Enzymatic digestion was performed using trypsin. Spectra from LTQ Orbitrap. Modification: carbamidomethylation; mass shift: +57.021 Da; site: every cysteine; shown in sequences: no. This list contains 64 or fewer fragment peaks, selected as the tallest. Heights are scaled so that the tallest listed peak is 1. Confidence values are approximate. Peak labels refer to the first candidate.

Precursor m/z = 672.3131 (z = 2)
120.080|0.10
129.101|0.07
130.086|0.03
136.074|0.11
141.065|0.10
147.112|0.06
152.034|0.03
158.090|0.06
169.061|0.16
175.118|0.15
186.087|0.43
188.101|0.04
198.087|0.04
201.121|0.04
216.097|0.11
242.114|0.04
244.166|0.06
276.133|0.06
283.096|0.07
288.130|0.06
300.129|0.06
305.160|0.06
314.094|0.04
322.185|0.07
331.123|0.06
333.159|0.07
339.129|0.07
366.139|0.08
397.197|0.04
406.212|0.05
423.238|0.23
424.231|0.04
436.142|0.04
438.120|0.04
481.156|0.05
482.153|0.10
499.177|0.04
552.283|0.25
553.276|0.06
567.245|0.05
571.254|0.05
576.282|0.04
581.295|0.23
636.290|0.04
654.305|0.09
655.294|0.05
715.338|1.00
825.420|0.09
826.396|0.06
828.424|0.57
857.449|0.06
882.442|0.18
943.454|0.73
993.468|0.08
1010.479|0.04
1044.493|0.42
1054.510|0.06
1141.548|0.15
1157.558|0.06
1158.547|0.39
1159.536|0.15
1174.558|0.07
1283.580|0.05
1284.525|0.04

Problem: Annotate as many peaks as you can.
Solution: 175.118 [y1], 322.185 [y2], 423.238 [y3], 552.283 [y4], 715.338 [y5], 828.424 [y6], 943.454 [y7], 1044.493 [y8], 1158.547 [y9], 186.087 [b2], 300.129 [b3], 305.160 [y2-NH3], 406.212 [y3-NH3], 571.254 [y9-NH3++], 169.061 [b2-NH3], 499.177 [b5-NH3], 158.090 [a2], 188.101 [internal NT-CO], 198.087 [internal NT-H2O], 216.097 [internal NT], 331.123 [internal NTD], 120.080 [immonium F], 136.074 [immonium Y]

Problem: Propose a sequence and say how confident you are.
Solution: ANNTDIYETFR (high)

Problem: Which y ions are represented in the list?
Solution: y1, y2, y3, y4, y5, y6, y7, y8 and y9.